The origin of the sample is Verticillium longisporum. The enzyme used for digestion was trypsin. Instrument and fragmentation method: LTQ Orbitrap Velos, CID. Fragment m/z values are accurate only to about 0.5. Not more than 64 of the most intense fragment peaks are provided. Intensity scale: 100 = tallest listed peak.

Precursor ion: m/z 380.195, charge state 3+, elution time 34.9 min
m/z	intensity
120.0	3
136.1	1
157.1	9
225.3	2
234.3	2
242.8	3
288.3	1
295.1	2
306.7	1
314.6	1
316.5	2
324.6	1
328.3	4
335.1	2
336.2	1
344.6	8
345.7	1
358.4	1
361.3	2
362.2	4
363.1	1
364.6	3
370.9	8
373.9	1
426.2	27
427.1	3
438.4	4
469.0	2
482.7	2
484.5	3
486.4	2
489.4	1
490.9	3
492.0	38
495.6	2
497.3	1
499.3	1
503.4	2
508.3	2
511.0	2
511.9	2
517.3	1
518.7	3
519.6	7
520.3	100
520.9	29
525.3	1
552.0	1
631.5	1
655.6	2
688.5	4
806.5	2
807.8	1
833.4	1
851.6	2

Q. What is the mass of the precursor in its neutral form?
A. A neutral mass of 1137.563 Da follows from (m/z − 1.00728) × 3.

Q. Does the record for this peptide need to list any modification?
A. No, there is none to report.

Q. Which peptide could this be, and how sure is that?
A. VGMYGFLHSK (prob. 99%)

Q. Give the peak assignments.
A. y9++ at 520.3; y8++ at 492.0; y7++ at 426.2; b2+ at 157.1; y6++ at 344.6; y6+ at 688.5; y4++ at 242.8; y4+ at 484.5; imm F at 120.0; y7+ at 851.6; b6+ at 655.6